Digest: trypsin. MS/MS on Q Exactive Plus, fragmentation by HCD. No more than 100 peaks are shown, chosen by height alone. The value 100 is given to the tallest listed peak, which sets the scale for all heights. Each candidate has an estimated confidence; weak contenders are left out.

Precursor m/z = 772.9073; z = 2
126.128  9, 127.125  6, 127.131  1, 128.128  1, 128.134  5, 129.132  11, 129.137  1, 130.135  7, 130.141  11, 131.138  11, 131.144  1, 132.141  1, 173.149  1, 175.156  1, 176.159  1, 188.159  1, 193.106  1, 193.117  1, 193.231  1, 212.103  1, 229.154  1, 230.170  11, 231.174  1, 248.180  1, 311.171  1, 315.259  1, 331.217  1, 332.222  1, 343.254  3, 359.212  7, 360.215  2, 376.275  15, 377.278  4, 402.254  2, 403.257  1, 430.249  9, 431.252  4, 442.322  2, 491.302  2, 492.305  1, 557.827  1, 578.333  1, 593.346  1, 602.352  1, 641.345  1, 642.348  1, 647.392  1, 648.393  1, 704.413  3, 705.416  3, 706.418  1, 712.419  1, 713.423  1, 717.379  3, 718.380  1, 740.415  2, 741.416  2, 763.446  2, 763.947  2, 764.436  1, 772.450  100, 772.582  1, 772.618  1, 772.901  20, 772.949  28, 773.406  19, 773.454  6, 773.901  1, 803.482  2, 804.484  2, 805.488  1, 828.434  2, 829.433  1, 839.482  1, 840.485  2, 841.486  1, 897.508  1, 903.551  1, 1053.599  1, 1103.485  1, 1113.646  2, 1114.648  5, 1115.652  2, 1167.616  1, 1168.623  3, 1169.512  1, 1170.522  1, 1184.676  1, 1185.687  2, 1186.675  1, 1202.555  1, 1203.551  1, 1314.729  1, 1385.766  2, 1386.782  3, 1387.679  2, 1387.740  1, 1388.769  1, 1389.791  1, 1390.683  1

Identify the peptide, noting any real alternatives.
(tmt)-LVC(cam)DSYSDK(tmt) [very strong]

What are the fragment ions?
126.13 = reporter ion, 127.13 = reporter ion, 127.13 = reporter ion, 128.13 = reporter ion, 128.13 = reporter ion, 129.13 = reporter ion, 129.14 = reporter ion, 130.14 = reporter ion, 130.14 = reporter ion, 131.14 = reporter ion, 131.14 = reporter ion, 132.14 = reporter ion isotope, 230.17 = cleaved tag, 231.17 = cleaved tag isotope, 315.26 = a1, 343.25 = b1, 376.28 = y1, 377.28 = y1 isotope, 442.32 = b2, 491.30 = y2, 492.31 = y2 isotope, 578.33 = y3, 602.35 = b3, 717.38 = b4, 718.38 = b4 isotope, 772.90 = precursor 2+, 773.41 = precursor 2+ isotope, 773.90 = precursor 2+ 2nd isotope, 828.43 = y5, 829.43 = y5 isotope, 1103.49 = y7, 1202.56 = y8, 1203.55 = y8 isotope
Likely also present: (tmt)-EAPNVVGGVDK(tmt) (2+, m/z 771.95): 430.25 = b2, 641.35 = b4, 647.39 = y4, 704.41 = y5, 740.42 = b5, 803.48 = y6, 839.48 = b6, 1113.65 = y9, 1167.62 = b10, 1184.68 = y10